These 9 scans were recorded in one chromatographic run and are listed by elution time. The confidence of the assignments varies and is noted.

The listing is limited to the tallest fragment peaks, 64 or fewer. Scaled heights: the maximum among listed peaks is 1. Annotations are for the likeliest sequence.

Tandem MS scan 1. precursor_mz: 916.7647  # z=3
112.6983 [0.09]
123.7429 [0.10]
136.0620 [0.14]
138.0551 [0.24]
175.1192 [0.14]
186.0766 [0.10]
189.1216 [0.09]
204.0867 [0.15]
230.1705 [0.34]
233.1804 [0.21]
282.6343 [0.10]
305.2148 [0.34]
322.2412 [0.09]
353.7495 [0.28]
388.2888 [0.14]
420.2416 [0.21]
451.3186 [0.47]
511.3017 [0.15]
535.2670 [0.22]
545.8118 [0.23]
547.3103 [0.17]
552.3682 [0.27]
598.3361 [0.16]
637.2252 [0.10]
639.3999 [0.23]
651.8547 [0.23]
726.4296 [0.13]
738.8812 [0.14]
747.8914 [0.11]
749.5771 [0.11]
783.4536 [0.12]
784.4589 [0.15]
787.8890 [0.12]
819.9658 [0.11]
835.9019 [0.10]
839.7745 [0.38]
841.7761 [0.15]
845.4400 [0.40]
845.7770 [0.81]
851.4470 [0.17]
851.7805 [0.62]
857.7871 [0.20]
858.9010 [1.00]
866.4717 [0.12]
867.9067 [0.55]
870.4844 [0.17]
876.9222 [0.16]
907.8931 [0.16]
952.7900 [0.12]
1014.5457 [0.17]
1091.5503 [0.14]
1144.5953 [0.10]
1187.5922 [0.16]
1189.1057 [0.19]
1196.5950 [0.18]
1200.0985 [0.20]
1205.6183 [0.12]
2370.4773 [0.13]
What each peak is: {"305.2148": "intact tag", "420.2416": "b1", "451.3186": "y1", "535.2670": "b2", "547.3103": "b5-H3PO4²⁺", "552.3682": "y2", "639.3999": "y3", "726.4296": "y4", "783.4536": "y5", "870.4844": "y6", "1014.5457": "y8"}
Sequence: (tmtpro)-DDK(tmtpro)GS(ph)TSS(ph)TSGSSGSSTK(tmtpro)
Chance of being right: 25%
Also possible: (tmtpro)-DDK(tmtpro)GS(ph)TS(ph)STSGSSGSSTK(tmtpro) (20%); (tmtpro)-DDK(tmtpro)GS(ph)TSSTS(ph)GSSGSSTK(tmtpro) (20%); (tmtpro)-DDK(tmtpro)GS(ph)T(ph)SSTSGSSGSSTK(tmtpro) (10%)
Same sequence; the site is what is uncertain.

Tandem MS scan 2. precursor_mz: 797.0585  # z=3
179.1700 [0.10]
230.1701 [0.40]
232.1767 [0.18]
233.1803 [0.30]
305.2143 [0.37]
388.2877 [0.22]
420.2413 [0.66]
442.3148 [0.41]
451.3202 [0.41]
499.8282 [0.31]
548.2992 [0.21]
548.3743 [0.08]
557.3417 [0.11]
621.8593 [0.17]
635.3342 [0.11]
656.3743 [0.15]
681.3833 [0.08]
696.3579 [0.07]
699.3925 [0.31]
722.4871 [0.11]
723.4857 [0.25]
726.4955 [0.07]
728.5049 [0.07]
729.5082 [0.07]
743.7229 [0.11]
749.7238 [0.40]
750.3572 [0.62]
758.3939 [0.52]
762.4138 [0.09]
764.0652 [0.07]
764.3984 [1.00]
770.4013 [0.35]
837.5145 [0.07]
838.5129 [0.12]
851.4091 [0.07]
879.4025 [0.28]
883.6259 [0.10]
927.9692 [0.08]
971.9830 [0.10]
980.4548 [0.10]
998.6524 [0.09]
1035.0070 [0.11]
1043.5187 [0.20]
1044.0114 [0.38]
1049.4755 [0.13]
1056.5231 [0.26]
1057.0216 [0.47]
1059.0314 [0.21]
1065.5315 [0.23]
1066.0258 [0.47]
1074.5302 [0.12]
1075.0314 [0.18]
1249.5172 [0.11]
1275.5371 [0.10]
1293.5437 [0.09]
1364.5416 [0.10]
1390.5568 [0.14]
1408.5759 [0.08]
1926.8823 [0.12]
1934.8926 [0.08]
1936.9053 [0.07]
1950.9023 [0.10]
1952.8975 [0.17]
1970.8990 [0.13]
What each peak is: {"305.2143": "intact tag", "420.2413": "b1", "442.3148": "y2²⁺", "451.3202": "y1", "499.8282": "y3²⁺", "548.2992": "b2", "557.3417": "y4²⁺", "621.8593": "y5²⁺", "635.3342": "b3", "656.3743": "y6-H3PO4²⁺", "696.3579": "y6-H2O²⁺", "750.3572": "b4", "764.3984": "precursor-H3PO4³⁺", "851.4091": "a5", "879.4025": "b5", "883.6259": "y2", "980.4548": "b6", "998.6524": "y3", "1049.4755": "b7-H3PO4", "1293.5437": "b9-H3PO4", "1408.5759": "b10-H3PO4", "1952.8975": "y11-NH3"}
Sequence: (tmtpro)-DQSDETS(ph)EDDK(tmtpro)K(tmtpro)
Chance of being right: 99%
Also possible: none found

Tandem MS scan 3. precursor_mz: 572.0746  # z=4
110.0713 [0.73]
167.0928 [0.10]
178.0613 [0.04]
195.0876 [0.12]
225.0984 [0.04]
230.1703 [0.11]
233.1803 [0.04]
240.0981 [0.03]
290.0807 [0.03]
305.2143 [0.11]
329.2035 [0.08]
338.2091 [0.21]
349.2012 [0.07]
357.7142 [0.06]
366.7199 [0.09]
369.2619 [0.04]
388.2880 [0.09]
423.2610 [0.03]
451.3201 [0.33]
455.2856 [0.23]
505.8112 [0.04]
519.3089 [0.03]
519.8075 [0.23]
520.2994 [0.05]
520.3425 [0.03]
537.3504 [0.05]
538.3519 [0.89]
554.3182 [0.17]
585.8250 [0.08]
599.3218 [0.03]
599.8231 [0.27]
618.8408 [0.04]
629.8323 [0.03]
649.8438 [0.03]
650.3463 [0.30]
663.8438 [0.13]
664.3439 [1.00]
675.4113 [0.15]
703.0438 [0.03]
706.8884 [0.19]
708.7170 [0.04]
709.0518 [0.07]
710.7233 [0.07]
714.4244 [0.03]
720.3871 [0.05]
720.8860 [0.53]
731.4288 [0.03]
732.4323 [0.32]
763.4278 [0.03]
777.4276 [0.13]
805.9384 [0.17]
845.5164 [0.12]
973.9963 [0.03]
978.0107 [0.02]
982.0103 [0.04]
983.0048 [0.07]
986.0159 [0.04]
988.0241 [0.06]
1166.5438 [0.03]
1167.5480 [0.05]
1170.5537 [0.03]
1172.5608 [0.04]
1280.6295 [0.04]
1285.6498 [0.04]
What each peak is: {"110.0713": "imm(H)", "167.0928": "internal-GH-CO", "195.0876": "internal-GH", "225.0984": "internal-HS", "290.0807": "internal-EC(cam)", "305.2143": "intact tag", "329.2035": "y3-H2O²⁺", "338.2091": "y3²⁺", "357.7142": "y4-H2O²⁺", "366.7199": "y4²⁺", "369.2619": "b1²⁺", "423.2610": "y5²⁺", "451.3201": "y1", "455.2856": "b3²⁺", "519.8075": "b4²⁺", "520.3425": "y2-H2O", "538.3519": "y2", "599.8231": "b5²⁺", "664.3439": "b6²⁺", "675.4113": "y3", "714.4244": "y4-H2O", "720.8860": "b7²⁺", "732.4323": "y4", "777.4276": "b8²⁺", "805.9384": "b9²⁺", "845.5164": "y5"}
Sequence: (tmtpro)-K(tmtpro)GDEC(cam)ELLGHSK(tmtpro)
Chance of being right: 99%
Also possible: none found

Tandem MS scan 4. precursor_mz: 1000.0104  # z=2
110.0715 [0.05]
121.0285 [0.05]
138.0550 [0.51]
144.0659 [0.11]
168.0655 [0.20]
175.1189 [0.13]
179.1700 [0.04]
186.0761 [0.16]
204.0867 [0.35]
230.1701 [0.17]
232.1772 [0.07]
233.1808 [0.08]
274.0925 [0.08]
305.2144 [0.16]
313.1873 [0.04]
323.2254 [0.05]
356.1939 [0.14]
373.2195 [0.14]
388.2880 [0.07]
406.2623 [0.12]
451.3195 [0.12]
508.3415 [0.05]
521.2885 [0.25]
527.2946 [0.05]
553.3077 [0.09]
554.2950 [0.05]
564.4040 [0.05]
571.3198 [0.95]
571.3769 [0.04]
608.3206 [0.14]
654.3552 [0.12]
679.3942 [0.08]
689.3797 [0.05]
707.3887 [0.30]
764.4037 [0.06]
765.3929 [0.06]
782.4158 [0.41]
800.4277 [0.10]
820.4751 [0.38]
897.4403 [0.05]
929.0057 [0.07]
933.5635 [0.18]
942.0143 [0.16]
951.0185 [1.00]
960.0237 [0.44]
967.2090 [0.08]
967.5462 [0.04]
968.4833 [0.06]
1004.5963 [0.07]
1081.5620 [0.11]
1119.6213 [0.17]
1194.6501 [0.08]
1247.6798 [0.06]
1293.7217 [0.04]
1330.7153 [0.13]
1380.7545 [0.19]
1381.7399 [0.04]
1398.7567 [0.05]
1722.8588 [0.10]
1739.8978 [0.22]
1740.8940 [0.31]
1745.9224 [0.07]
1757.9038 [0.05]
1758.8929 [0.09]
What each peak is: {"175.1189": "y1", "305.2144": "intact tag", "356.1939": "y3-NH3", "373.2195": "y3", "406.2623": "b1", "521.2885": "b2", "553.3077": "y5-H2O", "554.2950": "y5-NH3", "571.3198": "y5", "608.3206": "b3", "654.3552": "y6-H3PO4", "679.3942": "a4", "689.3797": "b4-H2O", "707.3887": "b4", "782.4158": "y7-H3PO4", "820.4751": "b5", "897.4403": "y8-H3PO4", "933.5635": "b6", "951.0185": "precursor-H3PO4²⁺", "968.4833": "y9-H3PO4", "1004.5963": "b7", "1081.5620": "y10-H3PO4", "1119.6213": "b8", "1194.6501": "y11-H3PO4", "1247.6798": "b9", "1293.7217": "y12-H3PO4", "1330.7153": "b10-H3PO4", "1380.7545": "y13-H3PO4"}
Sequence: (tmtpro)-TDSVIIADQT(ph)PTPTR
Chance of being right: 99%
Also possible: none found

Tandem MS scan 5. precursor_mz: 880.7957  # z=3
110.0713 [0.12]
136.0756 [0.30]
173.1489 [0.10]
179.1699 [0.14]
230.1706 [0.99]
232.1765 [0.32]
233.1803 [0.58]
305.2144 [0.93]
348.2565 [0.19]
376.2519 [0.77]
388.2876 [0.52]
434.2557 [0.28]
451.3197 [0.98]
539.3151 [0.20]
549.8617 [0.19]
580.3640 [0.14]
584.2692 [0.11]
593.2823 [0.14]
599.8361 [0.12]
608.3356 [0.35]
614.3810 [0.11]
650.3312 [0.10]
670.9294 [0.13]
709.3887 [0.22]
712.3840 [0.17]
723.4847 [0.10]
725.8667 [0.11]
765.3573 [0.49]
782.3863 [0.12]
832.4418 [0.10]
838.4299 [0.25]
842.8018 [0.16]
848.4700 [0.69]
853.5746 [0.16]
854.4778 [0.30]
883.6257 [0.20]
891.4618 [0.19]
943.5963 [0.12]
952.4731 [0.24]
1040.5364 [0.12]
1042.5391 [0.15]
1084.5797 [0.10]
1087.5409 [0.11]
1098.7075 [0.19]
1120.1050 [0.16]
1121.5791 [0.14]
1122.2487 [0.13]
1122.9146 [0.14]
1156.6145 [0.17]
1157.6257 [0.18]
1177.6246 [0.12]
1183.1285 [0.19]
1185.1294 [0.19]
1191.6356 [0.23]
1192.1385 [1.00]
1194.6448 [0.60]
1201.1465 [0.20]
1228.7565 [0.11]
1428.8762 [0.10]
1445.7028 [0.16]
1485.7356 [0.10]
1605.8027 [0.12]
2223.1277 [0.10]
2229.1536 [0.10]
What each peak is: {"136.0756": "imm(Y)", "305.2144": "intact tag", "348.2565": "a1", "376.2519": "b1", "451.3197": "y1", "539.3151": "b2", "549.8617": "y4²⁺", "608.3356": "b3-H3PO4", "614.3810": "y5²⁺", "670.9294": "y6²⁺", "709.3887": "b4-H3PO4", "838.4299": "b5-H3PO4", "883.6257": "y2", "952.4731": "b6-H3PO4", "1042.5391": "y12-H2O²⁺", "1098.7075": "y4"}
Sequence: (tmtpro)-AYS(ph)TENYSLESQK(tmtpro)K(tmtpro)
Chance of being right: 80%
Also possible: (tmtpro)-AYST(ph)ENYSLESQK(tmtpro)K(tmtpro) (20%)
Same sequence; the site is what is uncertain.

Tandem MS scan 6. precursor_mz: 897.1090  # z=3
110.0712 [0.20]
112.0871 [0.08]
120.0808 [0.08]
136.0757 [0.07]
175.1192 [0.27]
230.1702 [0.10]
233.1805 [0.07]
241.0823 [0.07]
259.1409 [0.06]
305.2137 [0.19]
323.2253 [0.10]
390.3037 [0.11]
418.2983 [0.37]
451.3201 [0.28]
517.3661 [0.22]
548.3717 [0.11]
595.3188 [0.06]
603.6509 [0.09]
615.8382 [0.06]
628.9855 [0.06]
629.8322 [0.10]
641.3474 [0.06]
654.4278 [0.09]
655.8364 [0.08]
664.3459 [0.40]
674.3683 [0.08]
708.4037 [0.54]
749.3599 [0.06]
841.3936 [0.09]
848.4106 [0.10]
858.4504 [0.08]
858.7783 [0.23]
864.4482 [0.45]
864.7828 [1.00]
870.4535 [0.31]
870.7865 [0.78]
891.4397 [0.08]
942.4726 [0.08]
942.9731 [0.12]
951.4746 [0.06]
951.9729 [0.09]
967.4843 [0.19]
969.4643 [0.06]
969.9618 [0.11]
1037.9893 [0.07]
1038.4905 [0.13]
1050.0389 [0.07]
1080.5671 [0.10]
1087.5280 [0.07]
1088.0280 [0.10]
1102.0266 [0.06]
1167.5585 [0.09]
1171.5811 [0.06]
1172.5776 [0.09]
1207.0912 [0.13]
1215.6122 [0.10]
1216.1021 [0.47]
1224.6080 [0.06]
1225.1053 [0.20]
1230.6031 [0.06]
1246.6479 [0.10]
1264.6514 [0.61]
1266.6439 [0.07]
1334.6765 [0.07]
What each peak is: {"110.0712": "imm(H)", "112.0871": "imm(R-NH3)", "120.0808": "imm(F)", "175.1192": "y1", "259.1409": "y2-NH3", "305.2137": "intact tag", "390.3037": "a1", "418.2983": "b1", "517.3661": "b2", "595.3188": "y5", "629.8322": "b9²⁺", "654.4278": "b3", "664.3459": "b10-H3PO4²⁺", "708.4037": "y6", "864.4482": "precursor-H3PO4³⁺", "864.7828": "precursor-H3PO4³⁺ 13C", "891.4397": "precursor-NH3³⁺", "942.4726": "b16-H3PO4²⁺", "942.9731": "b16-H3PO4²⁺ 13C", "967.4843": "y9", "969.4643": "y19-H3PO4²⁺", "969.9618": "y19-H3PO4²⁺ 13C", "1037.9893": "y20-H3PO4²⁺", "1038.4905": "y20-H3PO4²⁺ 13C", "1080.5671": "y10", "1087.5280": "y21-H3PO4²⁺", "1088.0280": "y21-H3PO4²⁺ 13C", "1246.6479": "y12-H2O", "1264.6514": "y12"}
Sequence: (tmtpro)-LVHSGSGC(cam)RS(ph)PSLGSDLTFATR
Chance of being right: 90%
Also possible: none found

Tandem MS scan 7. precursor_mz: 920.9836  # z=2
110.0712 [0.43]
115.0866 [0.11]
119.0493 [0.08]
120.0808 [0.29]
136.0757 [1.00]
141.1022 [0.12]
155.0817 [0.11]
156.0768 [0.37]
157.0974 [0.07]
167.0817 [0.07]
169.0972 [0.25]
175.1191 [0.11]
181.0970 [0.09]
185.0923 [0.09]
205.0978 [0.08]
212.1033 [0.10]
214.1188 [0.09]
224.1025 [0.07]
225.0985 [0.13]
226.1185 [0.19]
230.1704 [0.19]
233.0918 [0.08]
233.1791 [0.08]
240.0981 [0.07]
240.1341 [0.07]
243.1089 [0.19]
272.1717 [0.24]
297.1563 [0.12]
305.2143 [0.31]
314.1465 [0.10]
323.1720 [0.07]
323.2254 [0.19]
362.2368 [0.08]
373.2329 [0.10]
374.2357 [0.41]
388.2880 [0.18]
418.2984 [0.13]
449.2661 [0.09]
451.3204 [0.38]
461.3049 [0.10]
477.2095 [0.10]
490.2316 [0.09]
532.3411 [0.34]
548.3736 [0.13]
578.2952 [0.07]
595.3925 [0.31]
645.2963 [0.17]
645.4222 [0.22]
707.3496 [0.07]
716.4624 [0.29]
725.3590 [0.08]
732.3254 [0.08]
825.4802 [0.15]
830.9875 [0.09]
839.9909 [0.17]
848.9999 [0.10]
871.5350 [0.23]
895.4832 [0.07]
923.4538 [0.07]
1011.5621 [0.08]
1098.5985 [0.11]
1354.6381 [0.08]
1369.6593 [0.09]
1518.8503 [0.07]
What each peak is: {"175.1191": "y1", "272.1717": "y2", "305.2143": "intact tag", "362.2368": "b1", "461.3049": "b2", "595.3925": "y5", "895.4832": "b6"}
Sequence: (tmtpro)-GVSM(ox)SLPSS(ph)PLLPR
Chance of being right: 65%
Also possible: (tmtpro)-GVSM(ox)SLPS(ph)SPLLPR (20%)
Same sequence; the site is what is uncertain.

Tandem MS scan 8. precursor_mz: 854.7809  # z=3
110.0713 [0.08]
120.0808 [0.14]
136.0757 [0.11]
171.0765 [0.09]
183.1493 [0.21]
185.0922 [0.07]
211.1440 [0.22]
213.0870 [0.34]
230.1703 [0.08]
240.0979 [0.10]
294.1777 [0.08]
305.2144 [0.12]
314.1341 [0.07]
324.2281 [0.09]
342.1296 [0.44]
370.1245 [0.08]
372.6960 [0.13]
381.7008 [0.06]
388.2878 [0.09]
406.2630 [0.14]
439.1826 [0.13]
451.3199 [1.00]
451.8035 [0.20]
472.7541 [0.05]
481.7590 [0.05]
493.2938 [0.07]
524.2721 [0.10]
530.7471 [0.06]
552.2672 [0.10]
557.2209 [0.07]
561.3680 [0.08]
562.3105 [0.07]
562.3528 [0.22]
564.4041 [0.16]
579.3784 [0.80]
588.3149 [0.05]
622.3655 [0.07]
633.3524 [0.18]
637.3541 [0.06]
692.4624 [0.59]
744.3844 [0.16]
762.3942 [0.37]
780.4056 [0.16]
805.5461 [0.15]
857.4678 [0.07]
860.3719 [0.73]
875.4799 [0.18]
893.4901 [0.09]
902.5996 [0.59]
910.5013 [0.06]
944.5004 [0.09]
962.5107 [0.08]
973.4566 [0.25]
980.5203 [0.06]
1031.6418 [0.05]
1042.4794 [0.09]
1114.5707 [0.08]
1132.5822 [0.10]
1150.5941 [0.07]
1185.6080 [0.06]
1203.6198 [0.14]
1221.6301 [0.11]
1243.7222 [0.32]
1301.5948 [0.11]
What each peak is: {"183.1493": "internal-PL-CO", "185.0922": "internal-PD-CO", "211.1440": "internal-PL", "213.0870": "internal-PD", "305.2144": "intact tag", "324.2281": "internal-PLL", "342.1296": "internal-PDE", "406.2630": "b1", "439.1826": "internal-PDEP", "451.3199": "y1", "451.8035": "y5²⁺", "493.2938": "b2", "552.2672": "internal-PDEPL", "561.3680": "y2-H2O", "562.3105": "b3-H3PO4", "562.3528": "y2-NH3", "579.3784": "y2", "622.3655": "y8²⁺", "633.3524": "b4-H3PO4", "692.4624": "y3", "762.3942": "b5-H3PO4", "805.5461": "y4", "860.3719": "b5", "875.4799": "b6-H3PO4", "902.5996": "y5", "962.5107": "b7-H3PO4", "973.4566": "b6", "1031.6418": "y6", "1042.4794": "b7-H2O", "1150.5941": "b9-H3PO4", "1221.6301": "b10-H3PO4", "1243.7222": "y8", "1301.5948": "b10-H2O"}
Sequence: (tmtpro)-TSS(ph)AELSTSAPDEPLLQK(tmtpro)
Chance of being right: 95%
Also possible: none found

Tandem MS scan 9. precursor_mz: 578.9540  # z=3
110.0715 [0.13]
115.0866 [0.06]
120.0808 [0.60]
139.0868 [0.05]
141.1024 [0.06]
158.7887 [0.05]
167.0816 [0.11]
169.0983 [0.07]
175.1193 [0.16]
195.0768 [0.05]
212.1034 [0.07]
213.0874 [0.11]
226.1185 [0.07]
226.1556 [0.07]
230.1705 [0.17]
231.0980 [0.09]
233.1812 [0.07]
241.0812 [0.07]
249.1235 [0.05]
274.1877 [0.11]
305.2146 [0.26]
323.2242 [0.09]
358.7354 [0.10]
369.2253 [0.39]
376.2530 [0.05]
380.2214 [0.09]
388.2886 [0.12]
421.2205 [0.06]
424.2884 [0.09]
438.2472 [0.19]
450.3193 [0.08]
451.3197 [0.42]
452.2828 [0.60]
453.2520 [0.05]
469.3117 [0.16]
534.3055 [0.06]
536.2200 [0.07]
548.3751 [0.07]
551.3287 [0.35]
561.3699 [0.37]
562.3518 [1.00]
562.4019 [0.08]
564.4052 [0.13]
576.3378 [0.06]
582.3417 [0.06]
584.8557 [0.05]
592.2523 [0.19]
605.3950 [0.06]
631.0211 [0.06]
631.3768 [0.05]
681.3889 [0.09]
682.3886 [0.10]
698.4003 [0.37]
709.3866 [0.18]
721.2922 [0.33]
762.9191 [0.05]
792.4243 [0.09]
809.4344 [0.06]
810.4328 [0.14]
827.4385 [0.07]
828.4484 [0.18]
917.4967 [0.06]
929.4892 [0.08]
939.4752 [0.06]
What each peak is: {"120.0808": "imm(F)", "175.1193": "y1", "305.2146": "intact tag", "369.2253": "y3", "424.2884": "a1", "438.2472": "y4-H3PO4", "452.2828": "b1", "536.2200": "y4", "551.3287": "y5-H3PO4", "681.3889": "a3", "698.4003": "y6-H3PO4", "709.3866": "b3", "792.4243": "b4-H2O", "810.4328": "b4", "827.4385": "y7-H3PO4", "939.4752": "b5"}
Sequence: (tmtpro)-FQETEFLS(ph)PPR
Chance of being right: 99%
Also possible: none found

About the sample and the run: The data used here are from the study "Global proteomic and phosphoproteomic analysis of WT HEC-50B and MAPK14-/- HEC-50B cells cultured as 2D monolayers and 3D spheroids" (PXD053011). Species sampled: Homo sapiens. The sample: strain: HEC-50B; material: cells; time: 12 days culture; extract: phosphopeptides (Fe-NTA enrichment); mixed conditions: wild type and MAPK14 knockout, 2D monolayer and 3D spheroid; fraction: 1. The proteins underwent trypsin digestion. Acquisition details: instrument Orbitrap Exploris 480, fragmentation HCD.